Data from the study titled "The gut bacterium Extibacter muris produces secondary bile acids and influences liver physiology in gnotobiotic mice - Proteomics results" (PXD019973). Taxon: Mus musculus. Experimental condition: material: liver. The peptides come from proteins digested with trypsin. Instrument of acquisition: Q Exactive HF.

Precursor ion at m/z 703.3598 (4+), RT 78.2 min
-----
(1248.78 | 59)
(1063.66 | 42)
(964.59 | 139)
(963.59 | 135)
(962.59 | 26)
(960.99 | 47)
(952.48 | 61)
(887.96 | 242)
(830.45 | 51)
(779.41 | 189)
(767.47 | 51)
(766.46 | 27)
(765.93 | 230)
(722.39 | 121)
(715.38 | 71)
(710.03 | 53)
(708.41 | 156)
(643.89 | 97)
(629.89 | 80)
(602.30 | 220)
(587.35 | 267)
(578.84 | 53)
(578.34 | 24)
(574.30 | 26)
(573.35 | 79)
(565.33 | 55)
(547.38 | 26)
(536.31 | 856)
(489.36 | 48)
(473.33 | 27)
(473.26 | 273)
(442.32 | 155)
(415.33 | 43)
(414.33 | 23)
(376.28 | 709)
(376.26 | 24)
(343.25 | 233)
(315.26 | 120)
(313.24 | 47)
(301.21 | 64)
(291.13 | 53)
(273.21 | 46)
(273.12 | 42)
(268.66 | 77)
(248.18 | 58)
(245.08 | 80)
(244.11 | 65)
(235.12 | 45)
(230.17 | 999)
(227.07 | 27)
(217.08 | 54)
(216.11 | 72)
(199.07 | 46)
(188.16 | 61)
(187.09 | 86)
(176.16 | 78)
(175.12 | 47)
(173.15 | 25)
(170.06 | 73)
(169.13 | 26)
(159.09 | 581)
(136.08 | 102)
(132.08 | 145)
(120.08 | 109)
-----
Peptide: [TMT6plex]-AGDELTK[TMT6plex]IEDEDEQGWC[Carbamidomethyl]K[TMT6plex]
Assignment confidence: very strong, 99%
PTMs: a TMT 6/10/11-plex tag on the N-terminus, a TMT 6/10/11-plex tag on K7, carbamidomethylation on C17 and a TMT 6/10/11-plex tag on K18
Chemical formula: C112[13C]12H195N26[15N]3O42S
Theoretical neutral mass: 2809.4049 Da
Error: +1.9 ppm
Backbone bonds with an ion: 15 of 17
From protein: Protein kinase C and casein kinase substrate in neurons protein 2 (Pacsin2, Q9WVE8)
Species: Mus musculus
Peak identities: 159.09 (imm(W)), 216.11 (internal GW-28), 217.08 (internal DE-28), 227.07 (internal DE-18), 230.17 (tag ion), 244.11 (internal GW), 245.08 (internal DE), 268.66 (y2^2), 273.21 (a1), 301.21 (b1), 376.28 (y1), 473.26 (b3), 536.31 (y2), 574.30 (a4), 578.34 (b7-18^2), 587.35 (b7^2), 602.30 (b4), 643.89 (b8^2), 708.41 (b9^2), 715.38 (b5), 722.39 (y3), 765.93 (b10^2), 779.41 (y4), 830.45 (b11^2), 887.96 (b12^2), 952.48 (b13^2)